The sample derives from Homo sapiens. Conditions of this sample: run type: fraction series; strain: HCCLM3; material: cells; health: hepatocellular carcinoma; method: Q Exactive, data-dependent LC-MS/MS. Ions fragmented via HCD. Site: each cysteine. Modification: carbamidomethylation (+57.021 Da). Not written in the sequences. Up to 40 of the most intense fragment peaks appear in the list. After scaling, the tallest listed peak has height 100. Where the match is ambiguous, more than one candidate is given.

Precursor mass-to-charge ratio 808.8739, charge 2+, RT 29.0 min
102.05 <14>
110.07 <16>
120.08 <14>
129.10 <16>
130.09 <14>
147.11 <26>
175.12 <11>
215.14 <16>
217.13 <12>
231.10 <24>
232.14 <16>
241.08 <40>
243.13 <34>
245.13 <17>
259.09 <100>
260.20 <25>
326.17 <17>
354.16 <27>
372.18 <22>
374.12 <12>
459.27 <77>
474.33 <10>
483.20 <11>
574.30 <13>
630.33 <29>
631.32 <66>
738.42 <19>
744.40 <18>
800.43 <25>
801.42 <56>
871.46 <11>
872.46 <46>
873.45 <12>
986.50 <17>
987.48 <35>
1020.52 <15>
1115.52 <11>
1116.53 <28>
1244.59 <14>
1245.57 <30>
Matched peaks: a1+ 102.05 | y1+ 175.12 | int EI-CO 215.14 | a2+ 231.10 | y2+ 232.14 | b2-H2O+ 241.08 | int EI 243.13 | b2+ 259.09 | b3-H2O+ 354.16 | b3+ 372.18 | int EED 374.12 | y5+ 459.27 | b4-H2O+ 483.20 | y6+ 574.30 | y7+ 631.32 | y8+ 744.40 | y9+ 801.42 | y10+ 872.46 | y11+ 987.48 | y12+ 1116.53 | y13+ 1245.57
Proposed peptide: EEIEEDAGLGN(deam)GGLGR [99%]
Mods: deamidation on N11 | Cleavages seen: 12 of 15 | Order not shown by the fragments: G12-L14